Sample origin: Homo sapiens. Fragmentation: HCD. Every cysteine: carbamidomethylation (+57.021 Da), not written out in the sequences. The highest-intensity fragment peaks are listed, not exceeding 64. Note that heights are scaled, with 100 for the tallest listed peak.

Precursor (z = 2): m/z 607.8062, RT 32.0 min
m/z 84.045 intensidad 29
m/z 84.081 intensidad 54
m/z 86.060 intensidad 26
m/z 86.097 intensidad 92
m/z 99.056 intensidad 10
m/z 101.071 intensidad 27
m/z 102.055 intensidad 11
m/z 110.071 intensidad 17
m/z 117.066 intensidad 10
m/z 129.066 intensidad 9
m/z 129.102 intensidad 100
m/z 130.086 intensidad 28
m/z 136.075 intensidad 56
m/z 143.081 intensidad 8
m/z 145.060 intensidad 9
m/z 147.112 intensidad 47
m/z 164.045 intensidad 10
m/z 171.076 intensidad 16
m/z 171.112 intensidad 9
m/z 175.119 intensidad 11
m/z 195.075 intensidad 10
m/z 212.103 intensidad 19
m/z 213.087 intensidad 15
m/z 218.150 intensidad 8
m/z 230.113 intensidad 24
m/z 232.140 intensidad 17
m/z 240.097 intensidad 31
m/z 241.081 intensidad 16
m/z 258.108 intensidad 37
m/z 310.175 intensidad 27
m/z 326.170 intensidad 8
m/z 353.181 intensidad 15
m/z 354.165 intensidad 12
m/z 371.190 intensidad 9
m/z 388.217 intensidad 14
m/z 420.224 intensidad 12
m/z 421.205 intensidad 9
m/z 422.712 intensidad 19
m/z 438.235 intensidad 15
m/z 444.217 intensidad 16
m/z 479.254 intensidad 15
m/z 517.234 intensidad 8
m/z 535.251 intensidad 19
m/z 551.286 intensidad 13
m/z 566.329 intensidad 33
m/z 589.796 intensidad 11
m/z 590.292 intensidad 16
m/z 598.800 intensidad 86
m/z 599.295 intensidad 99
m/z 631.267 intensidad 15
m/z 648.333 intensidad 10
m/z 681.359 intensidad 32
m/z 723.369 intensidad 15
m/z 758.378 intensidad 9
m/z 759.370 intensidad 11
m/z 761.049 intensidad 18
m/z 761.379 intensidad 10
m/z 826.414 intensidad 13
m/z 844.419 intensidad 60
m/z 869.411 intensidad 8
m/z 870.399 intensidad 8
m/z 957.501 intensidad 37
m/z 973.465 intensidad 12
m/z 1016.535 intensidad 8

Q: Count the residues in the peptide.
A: Length: 9 residues.

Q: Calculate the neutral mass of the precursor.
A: 1213.598 Da, from (m/z − 1.00728) × 2.

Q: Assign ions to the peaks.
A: 84.045 -> Imm-E-H2O; 84.081 -> Imm-K-NH3; 86.097 -> Imm-L/I; 101.071 -> a(1); 102.055 -> Imm-E; 129.102 -> y(1)-H2O; 130.086 -> y(1)-NH3; 136.075 -> Imm-Y; 147.112 -> y(1); 230.113 -> a(2); 240.097 -> b(2)-H2O; 241.081 -> b(2)-NH3; 258.108 -> b(2); 310.175 -> y(2); 353.181 -> b(3)-H2O; 354.165 -> b(3)-NH3; 371.190 -> b(3); 420.224 -> y(3)-H2O; 421.205 -> y(3)-NH3; 422.712 -> y(6)²⁺; 438.235 -> y(3); 444.217 -> b(7)-H2O²⁺; 479.254 -> y(7)²⁺; 535.251 -> int YDKQ; 566.329 -> y(4); 598.800 -> precursor-H2O²⁺; 599.295 -> precursor-NH3²⁺; 631.267 -> b(5)-H2O; 681.359 -> y(5); 759.370 -> b(6)-H2O; 826.414 -> y(6)-H2O; 844.419 -> y(6); 957.501 -> y(7)

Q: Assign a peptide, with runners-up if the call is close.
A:
1) QEIYDKQYK | 0.99

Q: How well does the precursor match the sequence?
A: Error in ppm: 0.0 (calculated m/z 607.8062).